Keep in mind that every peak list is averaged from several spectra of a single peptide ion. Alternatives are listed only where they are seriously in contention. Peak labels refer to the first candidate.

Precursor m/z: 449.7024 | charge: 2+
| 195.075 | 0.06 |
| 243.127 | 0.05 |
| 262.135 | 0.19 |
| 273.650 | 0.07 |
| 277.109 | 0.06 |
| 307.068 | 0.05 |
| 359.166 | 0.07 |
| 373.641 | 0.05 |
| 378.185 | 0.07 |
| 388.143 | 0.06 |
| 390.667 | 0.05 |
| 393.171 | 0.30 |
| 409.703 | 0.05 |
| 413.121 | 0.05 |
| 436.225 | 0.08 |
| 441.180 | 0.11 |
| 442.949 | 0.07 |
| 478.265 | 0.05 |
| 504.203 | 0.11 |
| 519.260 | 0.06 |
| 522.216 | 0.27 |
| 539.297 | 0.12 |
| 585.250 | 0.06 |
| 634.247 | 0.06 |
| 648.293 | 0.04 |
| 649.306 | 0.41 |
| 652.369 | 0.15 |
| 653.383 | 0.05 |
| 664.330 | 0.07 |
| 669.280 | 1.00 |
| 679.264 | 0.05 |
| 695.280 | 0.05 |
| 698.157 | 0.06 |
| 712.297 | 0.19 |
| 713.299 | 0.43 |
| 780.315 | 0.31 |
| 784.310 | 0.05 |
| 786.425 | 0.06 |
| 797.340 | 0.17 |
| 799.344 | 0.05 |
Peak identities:
ion	m/z
y2 +DK	262.135
y3 +M	393.171
y4 +E	522.216
y5 +F	669.280
y6 +Q	797.340
y4-H2O	504.203
y6-NH3	780.315
y6-NH3(2+)	390.667
b3-H2O	359.166
p-NH3(2+)	441.180
internal FE	277.109
Top hit: TQFEMDK (very strong, 99%)
Mods: none
Molecular formula: C38H59N9O14S
Cleavages seen: 5 of 6
Residues whose order the peaks leave open: D6-K7

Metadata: The sample originates from Zea mays. The technique used to fragment the peptides was CID.